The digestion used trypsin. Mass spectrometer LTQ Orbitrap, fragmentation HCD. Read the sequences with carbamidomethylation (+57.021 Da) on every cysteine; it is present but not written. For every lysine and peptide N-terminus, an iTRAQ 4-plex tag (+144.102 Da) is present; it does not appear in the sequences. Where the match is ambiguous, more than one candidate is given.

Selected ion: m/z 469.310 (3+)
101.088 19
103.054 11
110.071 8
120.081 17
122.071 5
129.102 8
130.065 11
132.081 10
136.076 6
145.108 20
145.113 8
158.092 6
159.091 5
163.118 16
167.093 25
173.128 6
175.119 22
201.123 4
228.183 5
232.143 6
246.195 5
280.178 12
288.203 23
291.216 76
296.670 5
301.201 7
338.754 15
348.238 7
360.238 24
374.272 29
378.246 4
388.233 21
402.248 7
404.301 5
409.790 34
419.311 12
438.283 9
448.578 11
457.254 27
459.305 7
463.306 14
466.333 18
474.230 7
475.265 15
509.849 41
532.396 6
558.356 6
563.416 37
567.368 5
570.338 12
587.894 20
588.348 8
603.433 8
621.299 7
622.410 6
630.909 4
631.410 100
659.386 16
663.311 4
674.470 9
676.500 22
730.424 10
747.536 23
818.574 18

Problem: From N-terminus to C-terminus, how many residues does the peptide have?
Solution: 10 amino acid residues.

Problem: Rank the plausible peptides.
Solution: SGVSLAALKK
ID confidence: secure, 99%

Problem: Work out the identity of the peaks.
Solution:
- 173.128: internal SL-CO
- 201.123: internal SL
- 232.143: b1
- 291.216: y1
- 338.754: y3++
- 360.238: a3
- 374.272: y4++
- 388.233: b3
- 409.790: y5++
- 457.254: b4-H2O
- 463.306: precursor-H2O+++
- 466.333: y6++
- 475.265: b4
- 509.849: y7++
- 558.356: b9++
- 563.416: y2
- 570.338: b5-H2O
- 587.894: y9++
- 588.348: b5
- 659.386: b6
- 676.500: y3
- 730.424: b7
- 747.536: y4
- 818.574: y5

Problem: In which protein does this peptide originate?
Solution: Histone H1.4 (H1-4, P10412), residues 55 to 64 (other genes whose proteins hold it: 2).